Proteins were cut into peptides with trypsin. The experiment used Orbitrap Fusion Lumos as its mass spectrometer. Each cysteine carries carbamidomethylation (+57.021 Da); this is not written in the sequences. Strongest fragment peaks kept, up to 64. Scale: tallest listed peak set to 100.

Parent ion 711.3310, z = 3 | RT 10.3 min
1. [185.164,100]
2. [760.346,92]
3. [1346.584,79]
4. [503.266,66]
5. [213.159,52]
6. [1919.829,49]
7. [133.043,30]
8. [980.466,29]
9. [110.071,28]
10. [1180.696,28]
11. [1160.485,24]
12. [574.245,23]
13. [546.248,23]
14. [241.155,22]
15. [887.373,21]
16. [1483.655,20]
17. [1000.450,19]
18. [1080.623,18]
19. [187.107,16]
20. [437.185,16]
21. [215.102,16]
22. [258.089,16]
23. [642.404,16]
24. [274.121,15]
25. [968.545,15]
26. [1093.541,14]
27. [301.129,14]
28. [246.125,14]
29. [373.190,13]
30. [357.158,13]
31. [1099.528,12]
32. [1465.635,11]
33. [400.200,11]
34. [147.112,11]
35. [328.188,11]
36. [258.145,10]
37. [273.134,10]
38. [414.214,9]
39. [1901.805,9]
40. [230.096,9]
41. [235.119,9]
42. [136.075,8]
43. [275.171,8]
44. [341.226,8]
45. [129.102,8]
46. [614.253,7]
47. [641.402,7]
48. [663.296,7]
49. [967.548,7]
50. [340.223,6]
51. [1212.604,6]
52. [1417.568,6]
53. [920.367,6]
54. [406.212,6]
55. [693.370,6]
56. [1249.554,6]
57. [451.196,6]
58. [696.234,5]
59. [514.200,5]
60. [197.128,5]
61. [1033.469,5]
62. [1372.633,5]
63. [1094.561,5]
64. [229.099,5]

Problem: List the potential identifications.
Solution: LVCLYHPTDLCPCPMQK, probability 0.99

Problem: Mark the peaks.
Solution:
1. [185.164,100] [a2]
2. [760.346,92] [y6]
3. [1346.584,79] [y11]
4. [503.266,66] [y4]
5. [213.159,52] [b2]
6. [1919.829,49] [y15]
7. [133.043,30] [imm(C(cam))]
8. [980.466,29] [?]
9. [110.071,28] [imm(H)]
10. [1180.696,28] [?]
11. [1160.485,24] [?]
12. [574.245,23] [CLYH internal]
13. [546.248,23] [?]
14. [241.155,22] [?]
15. [887.373,21] [?]
16. [1483.655,20] [y12]
17. [1000.450,19] [?]
18. [1080.623,18] [?]
19. [187.107,16] [?]
20. [437.185,16] [CLY internal]
21. [215.102,16] [?]
22. [258.089,16] [CP internal]
23. [642.404,16] [?]
24. [274.121,15] [CL internal]
25. [968.545,15] [?]
26. [1093.541,14] [?]
27. [301.129,14] [YH internal]
28. [246.125,14] [CL-CO internal]
29. [373.190,13] [b3]
30. [357.158,13] [PMQ internal]
31. [1099.528,12] [b9]
32. [1465.635,11] [y12-H2O]
33. [400.200,11] [?]
34. [147.112,11] [y1]
35. [328.188,11] [?]
36. [258.145,10] [y2-NH3]
37. [273.134,10] [YH-CO internal]
38. [414.214,9] [LYH internal]
39. [1901.805,9] [y15-H2O]
40. [230.096,9] [CP-CO internal]
41. [235.119,9] [HP internal]
42. [136.075,8] [imm(Y)]
43. [275.171,8] [y2]
44. [341.226,8] [?]
45. [129.102,8] [y1-H2O]
46. [614.253,7] [?]
47. [641.402,7] [?]
48. [663.296,7] [y5]
49. [967.548,7] [?]
50. [340.223,6] [?]
51. [1212.604,6] [b10]
52. [1417.568,6] [?]
53. [920.367,6] [y7]
54. [406.212,6] [y3]
55. [693.370,6] [?]
56. [1249.554,6] [?]
57. [451.196,6] [HPTD internal]
58. [696.234,5] [?]
59. [514.200,5] [?]
60. [197.128,5] [?]
61. [1033.469,5] [y8]
62. [1372.633,5] [b11]
63. [1094.561,5] [?]
64. [229.099,5] [PM internal]

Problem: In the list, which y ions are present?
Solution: y1, y2, y3, y4, y5, y6, y7, y8, y11, y12 and y15.

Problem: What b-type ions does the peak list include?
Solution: b2, b3, b9, b10 and b11.